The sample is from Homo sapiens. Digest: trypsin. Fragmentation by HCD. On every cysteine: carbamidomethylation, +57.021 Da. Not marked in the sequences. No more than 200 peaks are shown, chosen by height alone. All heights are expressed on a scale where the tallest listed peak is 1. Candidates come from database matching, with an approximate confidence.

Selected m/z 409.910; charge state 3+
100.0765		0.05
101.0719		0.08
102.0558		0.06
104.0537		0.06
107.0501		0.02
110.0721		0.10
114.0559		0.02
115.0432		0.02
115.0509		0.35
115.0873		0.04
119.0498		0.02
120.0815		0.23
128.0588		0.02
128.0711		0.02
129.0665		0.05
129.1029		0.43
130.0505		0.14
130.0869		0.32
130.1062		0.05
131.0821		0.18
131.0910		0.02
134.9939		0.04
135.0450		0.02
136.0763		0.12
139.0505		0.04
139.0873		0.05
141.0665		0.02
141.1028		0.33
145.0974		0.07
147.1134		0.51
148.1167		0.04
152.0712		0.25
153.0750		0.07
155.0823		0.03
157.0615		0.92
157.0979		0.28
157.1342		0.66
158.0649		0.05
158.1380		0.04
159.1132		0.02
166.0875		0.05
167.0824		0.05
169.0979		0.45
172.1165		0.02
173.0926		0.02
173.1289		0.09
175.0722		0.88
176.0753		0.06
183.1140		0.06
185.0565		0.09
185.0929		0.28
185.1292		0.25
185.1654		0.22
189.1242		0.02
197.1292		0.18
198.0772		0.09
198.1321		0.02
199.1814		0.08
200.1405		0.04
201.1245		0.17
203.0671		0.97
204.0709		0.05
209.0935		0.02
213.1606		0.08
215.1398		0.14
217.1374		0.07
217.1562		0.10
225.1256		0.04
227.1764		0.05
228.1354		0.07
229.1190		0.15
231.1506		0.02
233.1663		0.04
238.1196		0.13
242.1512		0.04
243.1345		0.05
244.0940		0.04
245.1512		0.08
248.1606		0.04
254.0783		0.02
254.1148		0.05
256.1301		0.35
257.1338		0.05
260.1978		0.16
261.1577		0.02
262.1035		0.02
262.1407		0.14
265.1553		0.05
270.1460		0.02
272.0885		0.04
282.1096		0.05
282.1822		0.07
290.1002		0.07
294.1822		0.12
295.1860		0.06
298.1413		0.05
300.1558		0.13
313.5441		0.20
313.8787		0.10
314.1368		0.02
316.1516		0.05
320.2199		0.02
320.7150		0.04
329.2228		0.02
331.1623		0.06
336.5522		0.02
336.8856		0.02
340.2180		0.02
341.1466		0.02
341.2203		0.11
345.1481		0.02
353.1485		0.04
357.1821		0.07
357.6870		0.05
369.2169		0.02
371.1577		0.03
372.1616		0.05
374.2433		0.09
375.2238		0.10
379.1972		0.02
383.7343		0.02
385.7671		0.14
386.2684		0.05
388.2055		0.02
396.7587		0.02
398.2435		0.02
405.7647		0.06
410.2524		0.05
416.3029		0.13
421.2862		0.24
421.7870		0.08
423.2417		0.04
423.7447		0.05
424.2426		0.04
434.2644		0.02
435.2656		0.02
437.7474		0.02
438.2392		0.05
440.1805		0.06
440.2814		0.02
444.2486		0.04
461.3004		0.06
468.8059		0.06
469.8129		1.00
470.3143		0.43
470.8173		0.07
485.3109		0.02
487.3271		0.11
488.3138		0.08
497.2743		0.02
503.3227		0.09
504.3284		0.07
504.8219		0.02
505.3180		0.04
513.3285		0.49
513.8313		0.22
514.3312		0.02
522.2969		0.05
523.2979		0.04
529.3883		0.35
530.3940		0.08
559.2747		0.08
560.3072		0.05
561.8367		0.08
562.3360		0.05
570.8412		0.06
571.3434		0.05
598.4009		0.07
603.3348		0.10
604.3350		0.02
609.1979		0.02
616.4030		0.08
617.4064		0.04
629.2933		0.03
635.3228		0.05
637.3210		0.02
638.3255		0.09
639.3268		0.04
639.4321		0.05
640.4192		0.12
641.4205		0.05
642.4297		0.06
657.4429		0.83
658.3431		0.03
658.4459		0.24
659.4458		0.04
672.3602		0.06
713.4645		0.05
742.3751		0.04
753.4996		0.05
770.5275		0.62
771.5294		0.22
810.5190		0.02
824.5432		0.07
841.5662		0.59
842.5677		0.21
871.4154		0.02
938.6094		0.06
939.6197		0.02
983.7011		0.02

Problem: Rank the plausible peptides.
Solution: SDSPAIQLRLK [99%]

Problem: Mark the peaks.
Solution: 101.07 imm(Q), 129.10 y1-H2O, 130.09 y1-NH3, 130.11 y1-H2O isotope, 131.09 y1-NH3 isotope, 141.10 internal-PA-CO, 147.11 y1, 148.12 y1 isotope, 157.10 internal-SP-CO, 157.13 internal-AI-CO, 158.14 internal-AI-CO isotope, 167.08 internal-SP-H2O, 169.10 internal-PA, 175.07 a2, 176.08 a2 isotope, 185.06 b2-H2O, 185.09 internal-SP, 185.13 internal-AI, 200.14 y3-NH3 2+, 203.07 b2, 204.07 b2 isotope, 238.12 internal-SPA-H2O, 242.15 internal-IQ, 256.13 internal-SPA, 257.13 internal-SPA isotope, 260.20 y2, 262.10 a3, 272.09 b3-H2O, 282.18 internal-PAI, 290.10 b3, 313.54 y8 3+, 313.88 y8 3+ isotope, 320.72 y5-NH3 2+, 329.22 y5 2+, 369.22 internal-SPAI, 371.16 internal-DSPA, 385.77 y6 2+, 386.27 y6 2+ isotope, 416.30 y3, 421.29 y7 2+, 421.79 y7 2+ isotope, 440.18 b5-H2O, 461.30 y8-NH3 2+, 469.81 y8 2+, 470.31 y8 2+ isotope, 470.82 y8 2+ 2nd isotope, 513.33 y9 2+, 513.83 y9 2+ isotope, 514.33 y9 2+ 2nd isotope, 529.39 y4, 530.39 y4 isotope, 561.84 y10-H2O 2+, 562.34 y10-H2O 2+ isotope, 570.84 y10 2+, 571.34 y10 2+ isotope, 640.42 y5-NH3, 641.42 y5-NH3 isotope, 657.44 y5, 658.45 y5 isotope, 659.45 y5 2nd isotope, 753.50 y6-NH3, 770.53 y6, 771.53 y6 isotope, 824.54 y7-NH3, 841.57 y7, 842.57 y7 isotope, 938.61 y8, 939.62 y8 isotope